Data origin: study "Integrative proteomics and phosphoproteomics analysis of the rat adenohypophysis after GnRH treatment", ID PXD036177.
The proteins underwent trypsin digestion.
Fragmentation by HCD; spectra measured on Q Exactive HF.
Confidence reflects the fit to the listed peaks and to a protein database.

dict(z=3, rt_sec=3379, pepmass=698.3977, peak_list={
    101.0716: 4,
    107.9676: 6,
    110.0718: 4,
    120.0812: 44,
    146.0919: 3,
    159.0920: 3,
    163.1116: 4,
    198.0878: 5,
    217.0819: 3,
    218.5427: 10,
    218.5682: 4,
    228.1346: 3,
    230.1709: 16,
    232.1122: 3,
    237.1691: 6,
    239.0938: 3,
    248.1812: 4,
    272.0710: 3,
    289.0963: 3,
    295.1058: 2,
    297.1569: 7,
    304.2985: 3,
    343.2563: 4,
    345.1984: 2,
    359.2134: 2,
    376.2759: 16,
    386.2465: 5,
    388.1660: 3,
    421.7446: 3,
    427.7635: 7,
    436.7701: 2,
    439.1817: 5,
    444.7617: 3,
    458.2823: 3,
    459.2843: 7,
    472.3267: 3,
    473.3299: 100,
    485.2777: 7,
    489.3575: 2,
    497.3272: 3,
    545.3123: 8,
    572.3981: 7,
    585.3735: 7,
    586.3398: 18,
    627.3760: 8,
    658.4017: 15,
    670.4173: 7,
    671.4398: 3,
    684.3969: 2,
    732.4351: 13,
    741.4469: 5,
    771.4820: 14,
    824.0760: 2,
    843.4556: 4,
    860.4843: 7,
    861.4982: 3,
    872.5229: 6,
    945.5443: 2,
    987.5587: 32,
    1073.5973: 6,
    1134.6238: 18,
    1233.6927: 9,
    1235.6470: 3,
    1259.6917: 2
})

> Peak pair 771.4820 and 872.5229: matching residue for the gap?
For a gap of 101.0409, the match is threonine (T), with residue mass 101.0477.

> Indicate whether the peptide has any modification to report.
Yes (a TMT 6/10/11-plex tag on the N-terminus, carbamidomethylation on C11 and a TMT 6/10/11-plex tag on K14).

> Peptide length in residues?
Length: 14 residues.

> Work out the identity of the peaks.
101.0716  imm. Q
120.0812  imm. F
217.0819  internal TD
228.1346  internal VQ
230.1709  intact tag
237.1691  y2 2+
289.0963  internal QC(+57.02)
343.2563  b1
376.2759  y1
388.1660  internal VQC(+57.02)
473.3299  y2
545.3123  b3
572.3981  y3
658.4017  b4
732.4351  y4
771.4820  b5
843.4556  y5-NH3
860.4843  y5
872.5229  b6
987.5587  b7
1134.6238  b8
1233.6927  b9

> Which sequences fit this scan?
(+229.16)-LSDLLTDFVQC(+57.02)VPK(+229.16)
Assignment confidence: 0.99

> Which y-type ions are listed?
y1, y2, y3, y4 and y5.

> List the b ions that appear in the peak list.
b1, b3, b4, b5, b6, b7, b8 and b9.

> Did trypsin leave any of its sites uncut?
None were missed.